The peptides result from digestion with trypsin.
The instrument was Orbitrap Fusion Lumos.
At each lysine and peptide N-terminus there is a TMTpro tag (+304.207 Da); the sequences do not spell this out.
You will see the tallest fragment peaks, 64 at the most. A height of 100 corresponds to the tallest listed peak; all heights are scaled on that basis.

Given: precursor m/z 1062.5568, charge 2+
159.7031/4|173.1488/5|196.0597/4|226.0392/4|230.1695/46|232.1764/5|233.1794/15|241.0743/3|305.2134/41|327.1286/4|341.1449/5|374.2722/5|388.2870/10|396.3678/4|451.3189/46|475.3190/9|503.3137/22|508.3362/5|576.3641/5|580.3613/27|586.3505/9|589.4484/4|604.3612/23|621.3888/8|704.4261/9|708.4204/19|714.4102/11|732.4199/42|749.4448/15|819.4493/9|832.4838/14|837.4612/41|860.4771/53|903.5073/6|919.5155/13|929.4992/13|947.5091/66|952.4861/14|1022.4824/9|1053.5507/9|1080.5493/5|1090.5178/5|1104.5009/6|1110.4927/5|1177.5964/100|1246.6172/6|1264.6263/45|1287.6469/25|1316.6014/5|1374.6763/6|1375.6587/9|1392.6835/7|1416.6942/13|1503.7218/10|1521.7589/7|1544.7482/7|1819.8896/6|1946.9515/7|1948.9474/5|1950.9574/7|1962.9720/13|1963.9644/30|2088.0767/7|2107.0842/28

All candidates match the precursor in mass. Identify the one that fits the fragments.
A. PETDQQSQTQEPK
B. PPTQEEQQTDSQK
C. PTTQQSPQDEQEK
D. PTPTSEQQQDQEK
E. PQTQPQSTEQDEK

C - PTTQQSPQDEQEK.

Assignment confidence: 0.99
Peak labels: 305.21 = intact tag; 341.14 = int(PQD); 374.27 = a(1); 451.32 = y(1); 475.32 = a(2); 503.31 = b(2); 576.36 = a(3); 580.36 = y(2); 586.35 = b(3)-H2O; 604.36 = b(3); 704.43 = a(4); 708.42 = y(3); 714.41 = b(4)-H2O; 732.42 = b(4); 819.45 = y(4)-H2O; 832.48 = a(5); 837.46 = y(4); 860.48 = b(5); 919.52 = a(6); 929.50 = b(6)-H2O; 947.51 = b(6); 952.49 = y(5); 1053.55 = prec-H2O^2; 1080.55 = y(6); 1177.60 = y(7); 1246.62 = y(8)-H2O; 1264.63 = y(8); 1287.65 = b(9); 1374.68 = y(9)-H2O; 1375.66 = y(9)-NH3; 1392.68 = y(9); 1416.69 = b(10); 1503.72 = y(10)-NH3; 1544.75 = b(11)